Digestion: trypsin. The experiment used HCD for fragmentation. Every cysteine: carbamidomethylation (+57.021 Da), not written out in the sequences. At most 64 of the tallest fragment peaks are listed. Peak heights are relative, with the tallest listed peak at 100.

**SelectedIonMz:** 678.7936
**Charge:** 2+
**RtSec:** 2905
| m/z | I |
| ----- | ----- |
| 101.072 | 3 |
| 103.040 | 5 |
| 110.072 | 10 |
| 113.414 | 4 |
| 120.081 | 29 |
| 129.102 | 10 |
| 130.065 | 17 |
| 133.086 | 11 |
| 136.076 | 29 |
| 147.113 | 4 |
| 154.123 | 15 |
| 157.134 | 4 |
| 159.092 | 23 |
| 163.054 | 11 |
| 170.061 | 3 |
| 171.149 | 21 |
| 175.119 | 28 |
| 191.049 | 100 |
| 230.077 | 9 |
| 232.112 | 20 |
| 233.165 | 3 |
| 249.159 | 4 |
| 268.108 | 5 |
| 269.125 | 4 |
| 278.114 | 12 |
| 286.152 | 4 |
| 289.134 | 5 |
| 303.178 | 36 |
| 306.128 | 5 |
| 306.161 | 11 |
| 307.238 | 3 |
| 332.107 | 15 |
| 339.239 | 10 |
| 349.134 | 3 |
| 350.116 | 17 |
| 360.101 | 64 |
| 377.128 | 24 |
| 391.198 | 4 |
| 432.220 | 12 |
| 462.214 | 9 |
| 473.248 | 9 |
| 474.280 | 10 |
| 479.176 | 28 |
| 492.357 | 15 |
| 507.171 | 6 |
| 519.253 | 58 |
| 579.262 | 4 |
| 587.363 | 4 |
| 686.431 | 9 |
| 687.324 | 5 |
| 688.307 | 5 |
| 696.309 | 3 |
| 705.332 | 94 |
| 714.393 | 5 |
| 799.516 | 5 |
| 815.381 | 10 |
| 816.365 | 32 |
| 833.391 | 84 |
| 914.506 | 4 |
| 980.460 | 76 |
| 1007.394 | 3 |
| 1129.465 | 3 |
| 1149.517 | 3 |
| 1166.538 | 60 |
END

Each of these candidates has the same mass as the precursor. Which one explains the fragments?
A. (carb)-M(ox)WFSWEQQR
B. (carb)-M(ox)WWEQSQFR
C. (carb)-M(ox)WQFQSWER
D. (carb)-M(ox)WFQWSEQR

(carb)-M(ox)WFQWSEQR, labeled D. Matches (b and y ions) = 7 for A, 5 for B, 6 for C and 10 for D.

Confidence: 0.90
Marked peaks: [(101.07, "imm Q"), (120.08, "imm F"), (159.09, "imm W"), (163.05, "a1"), (175.12, "y1"), (191.05, "b1"), (286.15, "y2-NH3"), (303.18, "y2"), (349.13, "a2"), (377.13, "b2"), (432.22, "y3"), (462.21, "internal WFQ"), (519.25, "y4"), (687.32, "y5-H2O"), (688.31, "y5-NH3"), (705.33, "y5"), (815.38, "y6-H2O"), (816.37, "y6-NH3"), (833.39, "y6"), (980.46, "y7"), (1149.52, "y8-NH3"), (1166.54, "y8")]